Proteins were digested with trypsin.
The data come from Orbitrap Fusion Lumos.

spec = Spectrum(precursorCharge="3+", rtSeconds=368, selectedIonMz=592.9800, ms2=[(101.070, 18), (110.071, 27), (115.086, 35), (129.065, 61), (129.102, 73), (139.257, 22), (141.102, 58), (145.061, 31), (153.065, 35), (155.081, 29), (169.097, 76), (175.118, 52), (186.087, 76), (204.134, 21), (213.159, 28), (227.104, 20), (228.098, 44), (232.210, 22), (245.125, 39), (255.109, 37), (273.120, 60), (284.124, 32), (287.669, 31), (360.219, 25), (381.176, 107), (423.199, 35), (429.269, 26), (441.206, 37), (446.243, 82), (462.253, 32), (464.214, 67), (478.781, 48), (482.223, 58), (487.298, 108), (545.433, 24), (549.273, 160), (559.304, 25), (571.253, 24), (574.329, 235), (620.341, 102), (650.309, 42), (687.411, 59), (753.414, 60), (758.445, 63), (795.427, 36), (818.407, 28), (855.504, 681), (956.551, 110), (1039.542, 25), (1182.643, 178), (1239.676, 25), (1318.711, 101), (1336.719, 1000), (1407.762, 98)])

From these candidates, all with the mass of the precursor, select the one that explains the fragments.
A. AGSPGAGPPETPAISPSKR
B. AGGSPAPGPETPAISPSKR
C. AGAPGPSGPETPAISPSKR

B. Matches (b and y ions) = 14 for A, 18 for B and 13 for C.

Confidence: very strong, 99%
What each peak is: y_1 (175.118) | y_4 (487.298) | y_5 (574.329) | y_5++ (287.669) | y_6 (687.411) | y_7 (758.445) | y_8 (855.504) | y_9 (956.551) | y_9++ (478.781) | y_11 (1182.643) | y_12 (1239.676) | y_12++ (620.341) | y_13 (1336.719) | y_14 (1407.762) | b_2 (129.065) | b_3 (186.087) | b_4 (273.120) | b_6 (441.206) | y_13-H2O (1318.711) | b_4-H2O (255.109) | b_6-H2O (423.199) | a_2 (101.070) | a_4 (245.125) | PA-CO internal (141.102) | GS internal (145.061) | PG internal (155.081) | PA internal (169.097) | PE internal (227.104) | GPE internal (284.124) | PGPE internal (381.176) | PGPET internal (482.223)